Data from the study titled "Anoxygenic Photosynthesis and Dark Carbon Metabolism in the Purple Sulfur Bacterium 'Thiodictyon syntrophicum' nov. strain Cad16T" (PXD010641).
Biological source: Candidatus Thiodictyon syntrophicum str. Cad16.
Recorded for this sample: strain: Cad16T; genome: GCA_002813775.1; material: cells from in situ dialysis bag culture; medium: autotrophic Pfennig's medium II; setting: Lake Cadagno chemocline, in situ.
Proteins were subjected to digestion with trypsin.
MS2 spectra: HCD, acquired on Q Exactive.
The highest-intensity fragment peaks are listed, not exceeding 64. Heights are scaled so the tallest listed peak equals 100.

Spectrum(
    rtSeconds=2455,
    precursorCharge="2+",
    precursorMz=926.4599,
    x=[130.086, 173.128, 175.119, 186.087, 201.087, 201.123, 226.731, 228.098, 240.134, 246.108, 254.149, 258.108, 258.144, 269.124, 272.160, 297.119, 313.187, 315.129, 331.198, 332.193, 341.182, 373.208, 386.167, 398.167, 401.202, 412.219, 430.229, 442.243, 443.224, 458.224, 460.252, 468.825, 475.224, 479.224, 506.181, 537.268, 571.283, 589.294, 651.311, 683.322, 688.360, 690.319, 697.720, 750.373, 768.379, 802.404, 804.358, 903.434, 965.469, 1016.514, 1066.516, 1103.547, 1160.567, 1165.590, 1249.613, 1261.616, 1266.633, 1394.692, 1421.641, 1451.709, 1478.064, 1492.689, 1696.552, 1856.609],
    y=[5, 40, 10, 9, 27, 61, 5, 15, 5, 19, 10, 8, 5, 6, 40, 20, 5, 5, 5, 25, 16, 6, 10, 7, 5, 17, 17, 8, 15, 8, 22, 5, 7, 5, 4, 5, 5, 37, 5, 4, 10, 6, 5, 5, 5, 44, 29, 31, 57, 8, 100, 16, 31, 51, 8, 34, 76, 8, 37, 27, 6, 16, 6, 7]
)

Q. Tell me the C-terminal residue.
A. Lysine, K.

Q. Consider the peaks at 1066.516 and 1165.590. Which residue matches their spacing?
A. The two peaks differ by 99.074; this matches valine (V), residue mass 99.068.

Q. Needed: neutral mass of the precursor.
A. Neutral mass: 1850.905 Da; formula: (m/z − 1.00728) × 2.

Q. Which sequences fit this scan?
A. SLAEGQTVTYNVEQGQK, probability 99%

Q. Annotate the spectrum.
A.
ion	m/z
y3	332.193
y4	460.252
y5	589.294
y6	688.360
y7	802.404
y8	965.469
y9	1066.516
y10	1165.590
y11	1266.633
y12	1394.692
y13	1451.709
b2	201.123
b3	272.160
b4	401.202
b5	458.224
y1-NH3	130.086
y2-NH3	258.144
y4-H2O	442.243
y4-NH3	443.224
y5-H2O	571.283
y11-NH3	1249.613
b3-H2O	254.149
a2	173.128
a4	373.208
a5	430.229
internal GQ	186.087
internal AE	201.087
internal EQ	258.108
internal EGQ-H2O	297.119
internal EGQ	315.129
internal AEGQ	386.167

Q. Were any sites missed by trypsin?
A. No missed sites.

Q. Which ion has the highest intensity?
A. m/z 1066.516, ion y9, the last 9 residues (TYNVEQGQK), charge 1+.

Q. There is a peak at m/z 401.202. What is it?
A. The m/z 401.202 peak is b4, meaning the first 4 residues (SLAE), charge 1+.